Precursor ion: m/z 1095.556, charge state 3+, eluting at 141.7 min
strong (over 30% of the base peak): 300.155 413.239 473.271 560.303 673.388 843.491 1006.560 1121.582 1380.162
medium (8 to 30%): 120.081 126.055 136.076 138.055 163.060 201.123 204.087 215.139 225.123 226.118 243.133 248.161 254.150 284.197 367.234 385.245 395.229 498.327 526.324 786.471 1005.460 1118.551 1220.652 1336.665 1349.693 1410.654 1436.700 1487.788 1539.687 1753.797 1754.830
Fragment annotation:
y2 +TK	248.161
y4 +PQ	473.271
y5 +S	560.303
y6 +L	673.388
y7 +I	786.471
y8 +G	843.491
y9 +Y	1006.560
y10 +D	1121.582
y11 +V	1220.652
y12 +E	1349.693
y23++	1336.665
y24++ +S	1380.162
b2 +EL	243.133
b3 +G	300.155
b4 +L	413.239
b5 +I	526.324
y19-H2O++	1118.551
b2-H2O	225.123
b4-H2O	395.229
a2	215.139
a4	385.245
a5	498.327
internal IS	201.123
internal PQ	226.118
internal LGL	284.197
Imm-Y	136.076
Peptide: ELGLISPTGYRVEDLYEEVDYGILSPQTK
Probability correct: 99%
Other candidates: none close
Modifications: none; Molecular formula: C148H230N34O50; Calculated monoisotopic mass: 3283.6500 Da; Cleavages seen: 15 of 28; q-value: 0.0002; Protein match: Alpha-galactosidase (AaeL_AAEL005460, A0A1S4FAL5); Precursor neutral mass: 3283.646 Da

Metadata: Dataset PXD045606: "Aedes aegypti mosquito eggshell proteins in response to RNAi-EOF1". The biological material was derived from Aedes aegypti aegypti. Recorded for this sample: material: eggshell from mature ovarian follicles; extract: 6 M guanidine hydrochloride extraction, gel band; time: 4 days after blood meal. Protease: trypsin. Instrument used: Q Exactive Plus.